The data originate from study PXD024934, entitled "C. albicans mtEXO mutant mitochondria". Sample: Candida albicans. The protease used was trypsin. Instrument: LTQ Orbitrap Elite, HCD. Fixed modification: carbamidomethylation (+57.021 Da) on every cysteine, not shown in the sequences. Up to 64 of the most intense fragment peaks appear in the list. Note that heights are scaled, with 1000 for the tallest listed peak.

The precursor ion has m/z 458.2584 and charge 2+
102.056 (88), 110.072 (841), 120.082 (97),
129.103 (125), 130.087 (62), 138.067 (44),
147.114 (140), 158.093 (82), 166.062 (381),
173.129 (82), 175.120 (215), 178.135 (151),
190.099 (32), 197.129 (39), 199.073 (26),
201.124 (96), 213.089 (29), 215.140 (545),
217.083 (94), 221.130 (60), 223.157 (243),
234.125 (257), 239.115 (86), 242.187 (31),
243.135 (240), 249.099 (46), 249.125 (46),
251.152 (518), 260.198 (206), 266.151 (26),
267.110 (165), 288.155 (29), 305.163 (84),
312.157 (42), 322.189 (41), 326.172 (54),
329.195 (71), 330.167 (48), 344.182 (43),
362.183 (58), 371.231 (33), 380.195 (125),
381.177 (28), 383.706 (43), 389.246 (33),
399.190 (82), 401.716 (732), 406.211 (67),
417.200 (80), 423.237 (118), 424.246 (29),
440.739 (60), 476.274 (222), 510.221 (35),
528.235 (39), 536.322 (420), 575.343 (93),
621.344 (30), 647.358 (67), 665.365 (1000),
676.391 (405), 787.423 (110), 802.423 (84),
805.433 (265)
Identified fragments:
| m/z | ion |
|---|---|
| 175.12 | y_1 +R |
| 322.19 | y_2 +F |
| 423.24 | y_3 +T |
| 536.32 | y_4 +I |
| 665.37 | y_5 +E |
| 802.42 | y_6 +H |
| 401.72 | y_6²⁺ |
| 251.15 | b_2 +LH |
| 380.20 | b_3 +E |
| 158.09 | y_1-NH3 |
| 305.16 | y_2-NH3 |
| 406.21 | y_3-NH3 |
| 647.36 | y_5-H2O |
| 362.18 | b_3-H2O |
| 223.16 | a_2 |
| 197.13 | IT-H2O internal |
| 215.14 | IT internal |
| 221.13 | TF-CO internal |
| 239.12 | HE-CO internal |
| 243.14 | EI internal |
| 249.10 | HE-H2O internal |
| 249.13 | TF internal |
| 267.11 | HE internal |
| 326.17 | EIT-H2O internal |
| 344.18 | EIT internal |
| 102.06 | imm. E |
| 110.07 | imm. H |
| 120.08 | imm. F |
First choice: LHEITFR - 99%
PTMs: none
Elemental formula: C42H66N12O11
Share of listed intensity explained: 64%
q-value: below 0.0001
Source protein: Cytochrome b-c1 complex subunit 2, mitochondrial (QCR2, P83782)
Protein positions: 146-152
Species: Candida albicans
Measured neutral mass: 914.502 Da
Order taken from the database: none